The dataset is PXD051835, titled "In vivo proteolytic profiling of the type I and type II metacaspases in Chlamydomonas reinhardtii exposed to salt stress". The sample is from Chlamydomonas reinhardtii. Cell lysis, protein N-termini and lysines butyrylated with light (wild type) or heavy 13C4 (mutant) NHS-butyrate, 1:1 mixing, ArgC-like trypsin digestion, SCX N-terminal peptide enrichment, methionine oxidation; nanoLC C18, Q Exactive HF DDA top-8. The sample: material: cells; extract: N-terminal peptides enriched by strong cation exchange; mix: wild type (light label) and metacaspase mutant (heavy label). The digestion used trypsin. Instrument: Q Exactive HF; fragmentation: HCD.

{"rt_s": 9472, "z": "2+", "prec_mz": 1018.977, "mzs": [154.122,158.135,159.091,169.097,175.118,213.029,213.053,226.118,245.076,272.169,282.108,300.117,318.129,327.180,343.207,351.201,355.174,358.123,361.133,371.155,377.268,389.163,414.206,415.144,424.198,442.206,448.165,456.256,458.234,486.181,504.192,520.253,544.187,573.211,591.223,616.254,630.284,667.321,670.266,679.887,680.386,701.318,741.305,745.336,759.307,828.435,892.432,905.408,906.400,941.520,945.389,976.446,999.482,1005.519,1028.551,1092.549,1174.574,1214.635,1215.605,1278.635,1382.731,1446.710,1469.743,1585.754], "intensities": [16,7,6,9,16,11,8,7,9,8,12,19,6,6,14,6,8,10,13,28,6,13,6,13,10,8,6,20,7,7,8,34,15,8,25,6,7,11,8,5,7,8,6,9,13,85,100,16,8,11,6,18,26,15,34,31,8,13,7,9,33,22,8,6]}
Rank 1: [Acetyl]-TSSADSPAWSLPQFPM[Oxidation]TR - 99%
Mods: acetylation on the N-terminus and oxidation on M16 | Chemical formula: C89H133N23O30S | Monoisotopic mass: 2035.9309 Da | Explained intensity: 65% | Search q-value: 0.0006 | Species: Chlamydomonas reinhardtii | Residues the ladder does not order: T1-S3, P7-A8, P12-Q13, P15-T17
Fragment annotation:
  159.09 immonium W
  169.10 internal-PA
  175.12 y1
  226.12 internal-PQ
  300.12 b3-H2O
  318.13 b3
  355.17 internal-PAW
  361.13 internal-SSAD
  371.16 b4-H2O
  389.16 b4
  442.21 internal-SPAW
  456.26 y4-CH4SO
  486.18 b5-H2O
  504.19 b5
  520.25 y4
  573.21 b6-H2O
  591.22 b6
  667.32 y5
  670.27 b7-H2O
  741.31 b8-H2O
  759.31 b8
  828.44 y7-CH4SO
  892.43 y7
  941.52 y8-CH4SO
  945.39 b9
  1005.52 y8
  1028.55 y9-CH4SO
  1092.55 y9
  1214.64 y10-CH4SO
  1278.64 y10
  1446.71 y12
  1469.74 y13-CH4SO